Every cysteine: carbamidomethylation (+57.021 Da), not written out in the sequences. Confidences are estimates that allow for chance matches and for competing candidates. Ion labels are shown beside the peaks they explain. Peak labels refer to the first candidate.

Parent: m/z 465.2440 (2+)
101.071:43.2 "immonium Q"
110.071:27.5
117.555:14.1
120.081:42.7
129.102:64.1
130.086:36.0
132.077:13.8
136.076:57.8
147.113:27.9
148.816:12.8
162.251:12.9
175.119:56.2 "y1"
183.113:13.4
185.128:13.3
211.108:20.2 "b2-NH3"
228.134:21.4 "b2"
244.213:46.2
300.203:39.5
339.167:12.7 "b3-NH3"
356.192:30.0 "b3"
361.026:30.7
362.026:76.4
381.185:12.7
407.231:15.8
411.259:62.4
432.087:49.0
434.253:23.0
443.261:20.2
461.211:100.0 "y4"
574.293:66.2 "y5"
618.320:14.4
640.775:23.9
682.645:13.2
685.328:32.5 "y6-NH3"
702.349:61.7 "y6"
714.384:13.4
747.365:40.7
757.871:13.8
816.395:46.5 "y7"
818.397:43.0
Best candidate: INQIGNDR
Certainty: 0.99
Mods: none
Molecular formula: C37H64N14O14
Matched intensity: 36%
Protein: Ribosome quality control complex subunit 2 (EHI_007320, C4M7C7)
Residues: 97-104
Measured neutral mass: 928.473 Da
Residues whose order the peaks leave open: G5-D7

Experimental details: Sample organism: Entamoeba histolytica HM-1:IMSS. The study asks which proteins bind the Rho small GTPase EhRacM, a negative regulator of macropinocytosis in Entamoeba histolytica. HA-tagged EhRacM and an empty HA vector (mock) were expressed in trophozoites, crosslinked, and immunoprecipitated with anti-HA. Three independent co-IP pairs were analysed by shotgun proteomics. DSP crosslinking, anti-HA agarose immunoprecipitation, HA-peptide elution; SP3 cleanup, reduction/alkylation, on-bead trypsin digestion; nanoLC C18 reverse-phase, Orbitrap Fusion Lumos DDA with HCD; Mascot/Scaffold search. Protein digestion was performed with trypsin. Instrument | Orbitrap Fusion Lumos.